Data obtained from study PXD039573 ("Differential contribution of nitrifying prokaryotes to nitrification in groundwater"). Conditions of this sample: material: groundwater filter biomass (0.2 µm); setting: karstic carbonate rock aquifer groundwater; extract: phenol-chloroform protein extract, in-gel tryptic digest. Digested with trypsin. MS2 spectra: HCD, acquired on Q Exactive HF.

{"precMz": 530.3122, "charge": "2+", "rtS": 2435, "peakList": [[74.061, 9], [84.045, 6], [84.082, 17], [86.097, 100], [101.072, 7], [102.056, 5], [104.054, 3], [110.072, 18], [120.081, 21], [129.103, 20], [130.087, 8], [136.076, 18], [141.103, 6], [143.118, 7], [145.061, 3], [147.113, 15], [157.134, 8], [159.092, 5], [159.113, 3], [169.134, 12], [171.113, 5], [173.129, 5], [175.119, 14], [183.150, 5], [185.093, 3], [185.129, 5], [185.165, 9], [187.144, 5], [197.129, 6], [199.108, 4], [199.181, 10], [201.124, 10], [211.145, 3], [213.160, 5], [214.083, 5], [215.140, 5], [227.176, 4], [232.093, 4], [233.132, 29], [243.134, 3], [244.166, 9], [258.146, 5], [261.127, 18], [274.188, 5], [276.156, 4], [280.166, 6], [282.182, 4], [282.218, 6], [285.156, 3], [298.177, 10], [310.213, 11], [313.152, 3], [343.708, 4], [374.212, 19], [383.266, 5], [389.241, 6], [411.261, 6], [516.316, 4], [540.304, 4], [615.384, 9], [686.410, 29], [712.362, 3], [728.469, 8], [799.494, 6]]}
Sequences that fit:
1) M[+15.9949]LIPTVIEK | highly likely
Formula: C48H86N10O14S
Calculated monoisotopic mass: 1058.6046 Da
Mass error: +5.0 ppm
Intensity explained: 56%
Backbone bonds with an ion: 5 of 8
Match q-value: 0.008
Residues the ladder does not order: M1-L2, P4-V6
What each peak is: 74.061 [immonium T] | 84.045 [immonium E-H2O] | 84.082 [immonium K-NH3] | 86.097 [immonium L/I] | 102.056 [immonium E] | 104.054 [immonium M] | 129.103 [y1-H2O] | 130.087 [y1-NH3] | 147.113 [y1] | 197.129 [b2-CH4SO] | 233.132 [a2] | 258.146 [y2-H2O] | 261.127 [b2] | 276.156 [y2] | 280.166 [PTV-H2O internal] | 298.177 [PTV internal] | 310.213 [b3-CH4SO] | 343.708 [y6++] | 374.212 [b3] | 389.241 [y3] | 411.261 [IPTV internal] | 540.304 [PTVIE internal] | 686.410 [y6] | 799.494 [y7]